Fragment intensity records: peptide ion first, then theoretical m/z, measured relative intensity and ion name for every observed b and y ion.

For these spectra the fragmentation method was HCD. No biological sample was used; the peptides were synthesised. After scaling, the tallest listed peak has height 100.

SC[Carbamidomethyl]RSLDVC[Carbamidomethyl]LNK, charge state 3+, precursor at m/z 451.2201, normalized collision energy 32
#1 131.08 (1) <y2²⁺>
#2 147.11 (20) <y1>
#3 202.59 (3) <b3²⁺>
#4 246.11 (4) <b4²⁺>
#5 248.07 (5) <b2>
#6 261.16 (42) <y2>
#7 267.64 (4) <y4²⁺>
#8 317.17 (3) <y5²⁺>
#9 360.16 (18) <b6²⁺>
#10 374.24 (23) <y3>
#11 404.17 (12) <b3>
#12 491.20 (26) <b4>
#13 534.27 (65) <y4>
#14 552.80 (11) <y9²⁺>
#15 604.29 (17) <b5>
#16 632.81 (7) <y10²⁺>
#17 633.34 (22) <y5>
#18 719.31 (100) <b6>
#19 748.37 (22) <y6>
#20 818.38 (13) <b7>
#21 978.41 (2) <b8>

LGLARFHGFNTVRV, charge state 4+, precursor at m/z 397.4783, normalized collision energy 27
#1 118.09 (2) <y1>
#2 171.11 (7) <b2>
#3 187.13 (1) <y3²⁺>
#4 237.66 (2) <y4²⁺>
#5 265.83 (1) <b7³⁺>
#6 274.19 (17) <y2>
#7 284.20 (1) <b3>
#8 284.83 (1) <b8³⁺>
#9 294.68 (1) <y5²⁺>
#10 333.86 (1) <b9³⁺>
#11 368.21 (1) <y6²⁺>
#12 373.26 (22) <y3>
#13 426.75 (16) <b8²⁺>
#14 435.24 (2) <y11³⁺>
#15 465.25 (3) <y8²⁺>
#16 472.93 (11) <y12³⁺>
#17 474.30 (20) <y4>
#18 491.94 (100) <y13³⁺>
#19 500.28 (5) <b9²⁺>
#20 511.34 (1) <b5>
#21 538.79 (1) <y9²⁺>
#22 557.30 (10) <b10²⁺>
#23 588.35 (30) <y5>
#24 607.83 (1) <b11²⁺>
#25 616.84 (2) <y10²⁺>
#26 652.35 (19) <y11²⁺>
#27 658.40 (1) <b6>
#28 735.41 (7) <b13²⁺>
#29 735.41 (7) <y6>
#30 792.44 (14) <y7>
#31 795.46 (1) <b7>
#32 852.48 (1) <b8>

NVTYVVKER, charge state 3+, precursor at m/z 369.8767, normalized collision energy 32
#1 175.12 (37) <y1>
#2 214.12 (3) <b2>
#3 216.63 (6) <y3²⁺>
#4 266.17 (14) <y4²⁺>
#5 304.16 (27) <y2>
#6 315.70 (17) <y5²⁺>
#7 397.23 (25) <y6²⁺>
#8 432.26 (70) <y3>
#9 447.76 (13) <y7²⁺>
#10 531.32 (100) <y4>
#11 630.39 (83) <y5>
#12 793.46 (12) <y6>
#13 894.50 (3) <y7>

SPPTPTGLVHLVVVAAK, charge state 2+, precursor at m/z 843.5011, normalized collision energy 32
#1 147.11 (29) <y1>
#2 185.09 (100) <b2>
#3 218.15 (24) <y2>
#4 282.14 (29) <b3>
#5 289.19 (32) <y3>
#6 383.19 (54) <b4>
#7 388.26 (22) <y4>
#8 487.32 (24) <y5>
#9 586.39 (13) <y6>
#10 600.34 (8) <b12²⁺>
#11 649.88 (7) <b13²⁺>
#12 652.41 (56) <y13²⁺>
#13 751.46 (11) <y15²⁺>
#14 799.99 (79) <y16²⁺>
#15 836.54 (28) <y8>
#16 935.60 (12) <y9>
#17 1100.61 (5) <b11>
#18 1105.71 (13) <y11>
#19 1206.76 (6) <y12>
#20 1298.75 (6) <b13>
#21 1303.81 (92) <y13>
#22 1397.82 (4) <b14>
#23 1404.86 (19) <y14>
#24 1501.91 (67) <y15>

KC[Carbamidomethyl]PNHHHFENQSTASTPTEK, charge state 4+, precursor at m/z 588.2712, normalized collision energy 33
#1 147.11 (6) <y1>
#2 237.63 (6) <y4²⁺>
#3 276.16 (7) <y2>
#4 289.13 (25) <b2>
#5 377.20 (6) <y3>
#6 396.51 (4) <b9³⁺>
#7 434.52 (37) <b10³⁺>
#8 474.26 (100) <y4>
#9 477.21 (27) <b11³⁺>
#10 529.74 (13) <b8²⁺>
#11 575.30 (19) <y5>
#12 594.26 (30) <b9²⁺>
#13 637.29 (16) <b5>
#14 651.28 (85) <b10²⁺>
#15 662.34 (81) <y6>
#16 715.31 (67) <b11²⁺>
#17 733.37 (91) <y7>
#18 758.83 (13) <b12²⁺>
#19 774.35 (5) <b6>
#20 834.42 (63) <y8>
#21 921.45 (24) <y9>

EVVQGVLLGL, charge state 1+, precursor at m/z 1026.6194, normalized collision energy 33
#1 132.10 (1) <y1>
#2 189.12 (3) <y2>
#3 229.12 (41) <b2>
#4 328.19 (23) <b3>
#5 415.29 (5) <y4>
#6 456.25 (12) <b4>
#7 513.27 (100) <b5>
#8 612.34 (61) <b6>
#9 699.44 (2) <y7>
#10 725.42 (21) <b7>
#11 838.50 (2) <b8>
#12 895.52 (1) <b9>